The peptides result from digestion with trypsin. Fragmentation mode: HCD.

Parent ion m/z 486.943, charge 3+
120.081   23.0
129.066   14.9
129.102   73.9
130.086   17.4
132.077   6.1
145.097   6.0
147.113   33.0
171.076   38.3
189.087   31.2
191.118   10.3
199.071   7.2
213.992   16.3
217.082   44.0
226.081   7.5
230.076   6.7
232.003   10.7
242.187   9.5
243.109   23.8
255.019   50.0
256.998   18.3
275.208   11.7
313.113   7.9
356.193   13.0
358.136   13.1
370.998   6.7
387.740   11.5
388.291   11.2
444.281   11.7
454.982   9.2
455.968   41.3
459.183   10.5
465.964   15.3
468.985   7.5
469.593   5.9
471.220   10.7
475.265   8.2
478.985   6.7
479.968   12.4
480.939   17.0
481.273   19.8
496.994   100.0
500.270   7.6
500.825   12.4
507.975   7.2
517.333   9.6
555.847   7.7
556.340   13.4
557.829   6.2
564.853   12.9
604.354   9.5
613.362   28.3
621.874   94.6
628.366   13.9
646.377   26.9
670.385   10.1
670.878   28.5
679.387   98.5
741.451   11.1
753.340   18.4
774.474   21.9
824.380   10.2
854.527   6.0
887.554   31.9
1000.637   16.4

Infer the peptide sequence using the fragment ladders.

The precursor, m/z 486.943 with charge state 3+, has neutral mass 1457.807 Da.

Here is the y series, read from the C-terminus and starting from water plus a proton (19.018):
y1 147.113: +128.095 = K
y2 275.208: +128.095 = K
y3 388.291: +113.083 = L/I
y4 517.333: +129.042 = E
y5 646.377: +129.044 = E
y6 774.474: +128.097 = K
y7 887.554: +113.080 = L/I
y8 1000.637: +113.083 = L/I
MH+ minus the last y ion: 458.18 = an open gap

b ions in order from the N-terminus, measured from a proton (1.007):
b2 217.082: +216.075 = a mass that would fit D + T, or E + S
b4 459.183: +242.101 = a mass that would fit N + Q

Sequence with mass gaps: <gap 216.075><gap 242.101>LLKEELKK. L stands for leucine or isoleucine, which have the same mass.

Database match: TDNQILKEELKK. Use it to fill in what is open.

216.075: TD, 216.075 by calculation
242.101: NQ, 242.102 by calculation
Calculated mass 1457.809 Da; observed 1457.807 Da.

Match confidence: 99%
Fragment assignments:
129.102,y1-H2O
130.086,y1-NH3
147.113,y1
189.087,a2
199.071,b2-H2O
217.082,b2
230.076,int DN
242.187,int LK
243.109,int NQ
275.208,y2
313.113,b3-H2O
356.193,int NQI
358.136,int DNQ
387.740,y6^2
388.291,y3
444.281,y7^2
459.183,b4
471.220,int DNQI
480.939,precursor-H2O^3
481.273,precursor-NH3^3
500.270,int LKEE
500.825,y8^2
517.333,y4
555.847,y9-H2O^2
556.340,y9-NH3^2
564.853,y9^2
613.362,y10-NH3^2
621.874,y10^2
628.366,y5-H2O
646.377,y5
670.385,y11-H2O^2
670.878,y11-NH3^2
679.387,y11^2
774.474,y6
887.554,y7
1000.637,y8